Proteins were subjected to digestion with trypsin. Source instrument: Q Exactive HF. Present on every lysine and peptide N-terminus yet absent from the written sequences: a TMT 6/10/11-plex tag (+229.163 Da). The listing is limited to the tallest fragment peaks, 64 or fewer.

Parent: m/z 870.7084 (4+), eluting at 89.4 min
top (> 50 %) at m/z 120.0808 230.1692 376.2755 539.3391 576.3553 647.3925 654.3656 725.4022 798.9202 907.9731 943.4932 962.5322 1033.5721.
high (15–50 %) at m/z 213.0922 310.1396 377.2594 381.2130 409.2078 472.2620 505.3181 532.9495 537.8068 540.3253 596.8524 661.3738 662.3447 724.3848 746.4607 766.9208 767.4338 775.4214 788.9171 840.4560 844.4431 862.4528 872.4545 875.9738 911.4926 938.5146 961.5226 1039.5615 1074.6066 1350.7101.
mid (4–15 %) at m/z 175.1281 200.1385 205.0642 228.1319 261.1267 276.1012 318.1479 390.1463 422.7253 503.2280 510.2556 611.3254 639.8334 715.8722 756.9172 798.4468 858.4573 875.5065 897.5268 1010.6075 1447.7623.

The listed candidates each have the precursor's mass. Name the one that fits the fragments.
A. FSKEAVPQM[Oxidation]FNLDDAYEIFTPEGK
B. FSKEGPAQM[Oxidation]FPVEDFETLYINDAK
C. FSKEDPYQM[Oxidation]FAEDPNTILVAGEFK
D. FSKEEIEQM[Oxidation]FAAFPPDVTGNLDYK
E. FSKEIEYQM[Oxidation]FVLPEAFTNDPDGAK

Choice D, FSKEEIEQM[Oxidation]FAAFPPDVTGNLDYK.

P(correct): 0.99
Peaks accounted for: 120.0808 (imm(F)); 200.1385 (NL-CO internal); 228.1319 (NL internal); 230.1692 (cleaved tag); 276.1012 (QM[Oxidation] internal); 310.1396 (PPD internal); 376.2755 (y1); 409.2078 (PPDV internal); 510.2556 (PPDVT internal); 539.3391 (y2); 596.8524 (b6++); 654.3656 (y3); 661.3738 (b7++); 715.8722 (y11-NH3++); 724.3848 (y11++); 725.4022 (b8++); 788.9171 (y12-H2O++); 798.9202 (b9++); 872.4545 (b10++); 907.9731 (b11++); 938.5146 (y6); 943.4932 (b12++); 1039.5615 (y7); 1350.7101 (y10); 1447.7623 (y11)
Likely interfering peptide: M[Oxidation]GIDISVLM[Oxidation]GANIASEVAAEK [z=3] - 505.3181 (y2); 576.3553 (y3); 647.3925 (y4); 746.4607 (y5); 775.4214 (b5); 862.4528 (b6); 875.5065 (y6); 961.5226 (b7); 962.5322 (y7); 1033.5721 (y8); 1074.6066 (b8)